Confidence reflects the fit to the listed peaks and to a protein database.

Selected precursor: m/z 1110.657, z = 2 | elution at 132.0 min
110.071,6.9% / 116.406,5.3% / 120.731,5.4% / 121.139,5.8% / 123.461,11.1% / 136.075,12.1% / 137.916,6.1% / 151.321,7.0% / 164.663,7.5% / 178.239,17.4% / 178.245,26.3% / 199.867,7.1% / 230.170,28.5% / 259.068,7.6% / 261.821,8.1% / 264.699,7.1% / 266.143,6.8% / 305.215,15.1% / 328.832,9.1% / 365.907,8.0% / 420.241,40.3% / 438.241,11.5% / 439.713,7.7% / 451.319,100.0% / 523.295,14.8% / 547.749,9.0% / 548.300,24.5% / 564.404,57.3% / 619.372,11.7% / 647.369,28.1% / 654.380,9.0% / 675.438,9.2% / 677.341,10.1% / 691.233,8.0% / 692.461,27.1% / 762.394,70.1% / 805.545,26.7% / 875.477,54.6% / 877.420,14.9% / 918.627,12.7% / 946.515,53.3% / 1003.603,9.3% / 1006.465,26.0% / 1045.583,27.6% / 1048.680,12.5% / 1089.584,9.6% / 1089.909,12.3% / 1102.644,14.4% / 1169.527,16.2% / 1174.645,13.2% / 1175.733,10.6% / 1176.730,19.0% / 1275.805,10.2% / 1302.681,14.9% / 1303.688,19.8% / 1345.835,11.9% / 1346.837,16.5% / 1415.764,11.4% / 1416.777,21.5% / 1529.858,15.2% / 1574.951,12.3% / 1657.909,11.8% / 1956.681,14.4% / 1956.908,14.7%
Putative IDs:
1) [+304.2071]-DQVDIAVQELLQLK[+304.2071]: very strong
Monoisotopic mass: 2219.3022 Da; Bond coverage: 12 of 13; Organism: Homo sapiens; Precursor neutral mass: 2219.299 Da; Order taken from the database: Q8-E9
Fragment annotation:
| m/z | ion |
|---|---|
| 451.319 | y1+ |
| 564.404 | y2+ |
| 692.461 | y3+ |
| 805.545 | y4+ |
| 918.627 | y5+ |
| 1175.733 | y7+ |
| 1345.835 | y9+ |
| 420.241 | b1+ |
| 548.300 | b2+ |
| 647.369 | b3+ |
| 762.394 | b4+ |
| 875.477 | b5+ |
| 946.515 | b6+ |
| 1045.583 | b7+ |
| 1302.681 | b9+ |
| 1415.764 | b10+ |
| 675.438 | y3-NH3+ |
| 619.372 | a3+ |
| 305.215 | cleaved tag |
| 1303.688 | b9+ iso1 |
| 1346.837 | y9+ iso1 |

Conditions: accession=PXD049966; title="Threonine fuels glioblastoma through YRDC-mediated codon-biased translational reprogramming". organism=Homo sapiens. Conditions of this sample: strain: GSC456; material: glioblastoma stem cells; health: glioblastoma; fraction: 04. Digestion: trypsin. Precursors were fragmented using HCD; instrument: Orbitrap Fusion Lumos.